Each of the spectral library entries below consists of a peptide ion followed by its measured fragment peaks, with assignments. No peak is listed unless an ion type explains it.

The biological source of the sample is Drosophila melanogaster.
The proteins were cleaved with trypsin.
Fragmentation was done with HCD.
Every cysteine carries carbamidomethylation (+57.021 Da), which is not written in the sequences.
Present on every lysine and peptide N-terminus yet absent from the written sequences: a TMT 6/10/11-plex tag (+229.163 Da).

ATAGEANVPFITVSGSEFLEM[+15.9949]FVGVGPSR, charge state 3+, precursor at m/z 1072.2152
112.09;3 "imm R-NH3",120.08;12 "imm F"
155.08;5 "internal GP",169.13;5 "internal VP-CO"
173.13;5 "internal TV-CO",175.12;13 "y1"
186.09;4 "internal AN",197.13;10 "internal VP"
201.12;4 "internal TV",215.14;8 "internal IT"
217.08;3 "internal SE",217.13;24 "internal PF-CO"
230.17;10 "whole tag",233.17;6 "internal FI-CO"
243.13;3 "internal LE",245.13;38 "internal PF"
259.08;3 "internal EM[+15.9949]-H2O",261.16;4 "internal FI"
277.09;3 "internal EM[+15.9949]",342.18;6 "y3-NH3"
344.20;6 "internal VPF",358.21;6 "internal PFI"
359.20;4 "y3",399.20;9 "y4-NH3"
402.26;5 "b2",416.23;49 "y4"
459.26;7 "internal PFIT",473.29;8 "b3"
515.30;5 "y5",530.31;3 "b4"
572.32;32 "y6",631.36;4 "a5"
659.36;29 "b5",671.39;10 "y7"
730.40;24 "b6",816.44;10 "a7"
818.45;6 "y8",826.43;3 "b7-H2O"
844.44;94 "b7",901.49;5 "y9-CH4SO"
915.51;16 "a8",926.48;3 "b8-NH3"
943.51;100 "b8",965.49;3 "y9"
1030.53;13 "y10-CH4SO",1094.54;3 "y10"
1143.62;5 "y11-CH4SO",1159.64;3 "a10"
1187.64;10 "b10",1290.68;7 "y12-CH4SO"
1300.70;4 "b11",1383.76;3 "b12-H2O"
1506.76;3 "y14-CH4SO",1507.77;3 "y14-CH4SO M+1"
1563.78;7 "y15-CH4SO",1564.78;9 "y15-CH4SO M+1"
1650.81;15 "y16-CH4SO"
Probability correct: 99%

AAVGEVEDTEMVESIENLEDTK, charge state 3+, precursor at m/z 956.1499
102.06;22 "imm E",104.05;5 "imm M"
173.13;13 "internal SI-CO",183.11;4 "internal SI-H2O"
187.07;7 "internal GE",189.09;3 "internal DT-CO"
199.07;17 "internal DT-H2O",201.12;14 "internal SI"
203.12;16 "internal MV-CO",217.08;11 "internal DT"
227.07;11 "internal ED-H2O",229.12;15 "internal EV"
230.17;49 "whole tag",231.10;7 "internal TE"
231.12;3 "internal MV",243.13;4 "internal IE"
244.09;7 "internal EN",245.08;11 "internal ED"
261.09;3 "internal EM",273.21;5 "a1"
301.21;16 "b1",328.11;19 "internal EDT-H2O"
344.15;7 "internal VED",346.13;4 "internal EDT"
372.24;30 "b2",376.28;25 "y1"
443.32;5 "a3",471.31;31 "b3"
477.32;37 "y2",528.33;16 "b4"
574.34;5 "y3-H2O",592.35;19 "y3"
629.38;9 "a5",657.38;100 "b5"
703.38;4 "y4-H2O",721.39;15 "y4"
728.45;6 "a6",756.45;50 "b6"
834.48;8 "y5",857.49;4 "a7"
885.49;22 "b7",948.52;6 "y6"
1000.52;24 "b8",1083.55;7 "b9-H2O"
1101.57;5 "b9",1230.60;19 "b10"
1361.64;5 "b11",1362.65;5 "b11 M+1"
Probability correct: 99%

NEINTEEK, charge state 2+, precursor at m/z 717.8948
230.17;100 "whole tag",316.22;11 "a1"
344.21;33 "b1",376.28;16 "y1"
445.26;45 "a2",473.26;58 "b2"
505.32;12 "y2",558.35;6 "a3"
586.34;12 "b3",634.36;7 "y3"
700.39;11 "b4",849.46;10 "y5"
Probability correct: 99%